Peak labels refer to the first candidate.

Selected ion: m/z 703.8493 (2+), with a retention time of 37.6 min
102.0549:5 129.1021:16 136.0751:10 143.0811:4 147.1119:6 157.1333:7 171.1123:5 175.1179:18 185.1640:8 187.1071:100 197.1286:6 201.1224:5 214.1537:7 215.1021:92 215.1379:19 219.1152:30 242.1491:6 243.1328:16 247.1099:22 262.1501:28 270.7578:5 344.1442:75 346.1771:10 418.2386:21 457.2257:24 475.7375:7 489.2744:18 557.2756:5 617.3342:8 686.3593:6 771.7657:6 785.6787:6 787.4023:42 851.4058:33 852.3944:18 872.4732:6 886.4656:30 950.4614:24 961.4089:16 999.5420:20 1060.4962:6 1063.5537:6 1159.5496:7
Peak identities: 102.0549 [imm. E], 175.1179 [y1], 187.1071 [a2], 215.1021 [b2], 215.1379 [int(EL-CO)], 219.1152 [int(VM(ox)-CO)], 243.1328 [int(EL)], 247.1099 [int(VM(ox))], 262.1501 [y2], 344.1442 [b3], 418.2386 [y4], 457.2257 [b4], 475.7375 [y9++], 489.2744 [y5], 617.3342 [y6], 686.3593 [y7-H2O], 787.4023 [y8-CH4SO], 851.4058 [y8], 886.4656 [y9-CH4SO], 950.4614 [y9], 1063.5537 [y10]
First choice: DVELVM(ox)SQAGVSR
Est. probability: 0.99
Not ruled out: none close
Calculated mass: 1405.6871 Da
Intensity explained: 77%
Bonds covered: 9 of 12
Protein: NAC-A/B domain-containing protein (PANT1444_LOCUS22103, A0A7S0I6J4)
Position in protein: 155-167
Protein's organism: Phaeocystis antarctica
Observed mass: 1405.684 Da

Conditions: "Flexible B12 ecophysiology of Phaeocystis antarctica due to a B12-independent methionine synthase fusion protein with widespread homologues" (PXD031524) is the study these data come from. The sample was obtained from Phaeocystis antarctica. Digestion was done with trypsin. Note that the instrument was Q Exactive.